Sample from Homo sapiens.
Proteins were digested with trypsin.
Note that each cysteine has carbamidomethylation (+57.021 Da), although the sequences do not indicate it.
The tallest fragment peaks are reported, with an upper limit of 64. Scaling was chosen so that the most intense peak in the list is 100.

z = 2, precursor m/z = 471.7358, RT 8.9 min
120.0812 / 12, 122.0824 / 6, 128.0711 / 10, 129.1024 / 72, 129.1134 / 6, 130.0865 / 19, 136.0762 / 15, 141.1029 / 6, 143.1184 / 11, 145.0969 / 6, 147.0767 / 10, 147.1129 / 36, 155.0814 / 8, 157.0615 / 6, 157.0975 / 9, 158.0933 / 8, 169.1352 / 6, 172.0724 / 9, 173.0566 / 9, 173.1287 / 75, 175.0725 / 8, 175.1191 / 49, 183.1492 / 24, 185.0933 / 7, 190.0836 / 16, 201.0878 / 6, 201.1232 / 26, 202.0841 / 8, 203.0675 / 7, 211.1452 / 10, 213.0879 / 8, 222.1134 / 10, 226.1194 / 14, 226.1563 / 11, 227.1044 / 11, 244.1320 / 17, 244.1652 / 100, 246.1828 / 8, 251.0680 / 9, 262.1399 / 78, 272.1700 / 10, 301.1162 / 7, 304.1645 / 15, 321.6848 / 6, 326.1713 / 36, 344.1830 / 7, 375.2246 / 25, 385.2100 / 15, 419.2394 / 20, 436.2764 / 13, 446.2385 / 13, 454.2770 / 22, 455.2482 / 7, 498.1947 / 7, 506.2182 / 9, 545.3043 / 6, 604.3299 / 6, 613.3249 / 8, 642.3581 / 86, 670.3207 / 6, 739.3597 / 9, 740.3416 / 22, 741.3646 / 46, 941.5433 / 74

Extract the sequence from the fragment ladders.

The precursor has m/z 471.7358 and charge 2+, which gives a neutral mass of 941.457 Da.

Start at 19.018 (water plus a proton) and follow the y series from the C-terminus:
y1 175.1191: +156.1013 = R
y2 272.1700: +97.0509 = P
y4 446.2385: +174.0685 = a gap consistent with S + S
y5 545.3043: +99.0658 = V
y6 642.3581: +97.0538 = P
MH+ - last y ion: 300.11 = possibly H + Y, or N + W (order not shown)

In the b series, reading runs from the N-terminus and begins at a proton (1.007):
b2 173.0566: +172.0493 = possibly D + G (order not shown)
b3 301.1162: +128.0596 = Q

Partial sequence: [gap 172.0493]QPV[gap 174.0685]PR.

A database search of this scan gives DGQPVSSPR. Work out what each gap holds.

172.0493: DG, 172.048 by calculation
174.0685: SS, 174.064 by calculation
Calculated mass 941.457 Da; observed 941.457 Da.

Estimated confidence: 0.99
Ions assigned:
mz,ion
129.11,R immonium
158.09,y1-NH3
173.06,b2
175.12,y1
272.17,y2
301.12,b3
321.68,y6++
446.24,y4
545.30,y5
642.36,y6